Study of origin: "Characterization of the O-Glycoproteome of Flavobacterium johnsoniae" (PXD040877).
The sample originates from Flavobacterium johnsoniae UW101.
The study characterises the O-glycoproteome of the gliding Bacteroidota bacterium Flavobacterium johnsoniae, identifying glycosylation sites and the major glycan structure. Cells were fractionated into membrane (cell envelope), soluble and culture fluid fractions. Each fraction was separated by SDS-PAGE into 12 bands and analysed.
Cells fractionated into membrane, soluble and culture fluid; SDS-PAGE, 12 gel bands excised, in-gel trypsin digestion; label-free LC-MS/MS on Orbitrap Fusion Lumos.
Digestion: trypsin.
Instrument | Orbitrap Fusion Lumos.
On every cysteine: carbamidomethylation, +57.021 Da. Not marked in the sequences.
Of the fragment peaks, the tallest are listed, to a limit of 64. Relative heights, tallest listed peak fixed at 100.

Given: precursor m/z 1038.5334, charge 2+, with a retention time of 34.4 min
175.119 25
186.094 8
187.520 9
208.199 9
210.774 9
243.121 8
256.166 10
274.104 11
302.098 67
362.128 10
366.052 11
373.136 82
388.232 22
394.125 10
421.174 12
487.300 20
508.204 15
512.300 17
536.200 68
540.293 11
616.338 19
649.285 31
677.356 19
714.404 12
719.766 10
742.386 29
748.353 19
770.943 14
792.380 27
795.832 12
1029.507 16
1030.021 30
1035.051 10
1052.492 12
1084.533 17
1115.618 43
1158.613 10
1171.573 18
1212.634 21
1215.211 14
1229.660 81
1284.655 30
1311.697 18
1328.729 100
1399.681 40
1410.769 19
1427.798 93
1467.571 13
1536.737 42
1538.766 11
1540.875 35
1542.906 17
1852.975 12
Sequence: DDAAYIVVNGSNKIEVVNR
Est. probability: 90%
PTMs: none
Monoisotopic mass: 2075.0647 Da
Error: -6.0 ppm
Intensity explained: 64%
Bond coverage: 11 of 18
Measured neutral mass: 2075.052 Da
Order not fixed by the main ion series: D1-A3, G10-I14, V17-N18
Fragment ions:
- y1, 175.119
- y3, 388.232
- y4, 487.300
- y5, 616.338
- y10, 1115.618
- y11, 1229.660
- y12, 1328.729
- y13, 1427.798
- y13(2+), 714.404
- y14, 1540.875
- y14(2+), 770.943
- b3, 302.098
- b4, 373.136
- b5, 536.200
- b6, 649.285
- b7, 748.353
- y11-17, 1212.634
- y12-17, 1311.697
- y13-17, 1410.769
- a3, 274.104
- a5, 508.204
- p-17(2+), 1030.021
- int DAAY, 421.174
Probable second peptide in the scan: IAAFHHDLSGVADQLNPDR (2+, m/z 1038.52): b3 256.166, b5 540.293, b6 677.356, y6 742.386, b7 792.380, y10 1084.533, y11 1171.573, y12 1284.655, y13 1399.681, y14 1536.737